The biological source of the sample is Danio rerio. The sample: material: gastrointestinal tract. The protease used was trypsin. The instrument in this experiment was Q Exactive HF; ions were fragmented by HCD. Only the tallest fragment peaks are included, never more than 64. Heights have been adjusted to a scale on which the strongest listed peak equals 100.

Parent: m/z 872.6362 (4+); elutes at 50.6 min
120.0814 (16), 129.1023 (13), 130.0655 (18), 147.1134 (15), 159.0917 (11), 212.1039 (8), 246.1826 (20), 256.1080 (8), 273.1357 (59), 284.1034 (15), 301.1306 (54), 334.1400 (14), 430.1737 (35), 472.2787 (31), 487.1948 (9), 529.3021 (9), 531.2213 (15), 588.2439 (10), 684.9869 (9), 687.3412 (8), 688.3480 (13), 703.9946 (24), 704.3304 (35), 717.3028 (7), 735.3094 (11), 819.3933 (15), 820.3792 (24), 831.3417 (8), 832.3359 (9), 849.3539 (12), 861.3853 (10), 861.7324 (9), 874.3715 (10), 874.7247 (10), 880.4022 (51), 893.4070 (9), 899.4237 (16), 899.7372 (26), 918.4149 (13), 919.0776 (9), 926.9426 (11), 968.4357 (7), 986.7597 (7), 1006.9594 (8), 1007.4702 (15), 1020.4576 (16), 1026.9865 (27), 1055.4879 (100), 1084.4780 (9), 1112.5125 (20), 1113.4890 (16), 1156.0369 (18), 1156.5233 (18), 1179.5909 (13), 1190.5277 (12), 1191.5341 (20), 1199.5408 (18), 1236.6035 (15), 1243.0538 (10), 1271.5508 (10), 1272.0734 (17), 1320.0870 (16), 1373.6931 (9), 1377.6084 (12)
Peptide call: NWETGFGGPGSSSNPC(cam)SQTYHGPSIH(cam)SEPEVK (0.55); else NWETGFGGPGSSSNPC(cam)SQTYH(cam)GPSIHSEPEVK (0.15)
Interpreted peaks under the best match: 120.0814 Imm-F, 129.1023 y1-H2O, 147.1134 y1, 159.0917 Imm-W, 212.1039 internal NP, 246.1826 y2, 273.1357 a2, 284.1034 b2-NH3, 301.1306 b2, 430.1737 b3, 472.2787 y4, 531.2213 b4, 588.2439 b5, 687.3412 y12++, 688.3480 y6, 703.9946 y18+++, 704.3304 y18+++ M+1, 717.3028 b6-H2O, 735.3094 b6, 819.3933 y14++, 831.3417 b8-H2O, 832.3359 b8-NH3, 849.3539 b8, 880.4022 y24+++, 918.4149 y26+++, 926.9426 y16++, 1006.9594 y17++, 1055.4879 y18++, 1112.5125 y19++, 1156.0369 y20++, 1179.5909 y10, 1190.5277 y21-H2O++, 1199.5408 y21++, 1236.6035 y11, 1243.0538 y22++, 1271.5508 y23++, 1320.0870 y24++, 1373.6931 y12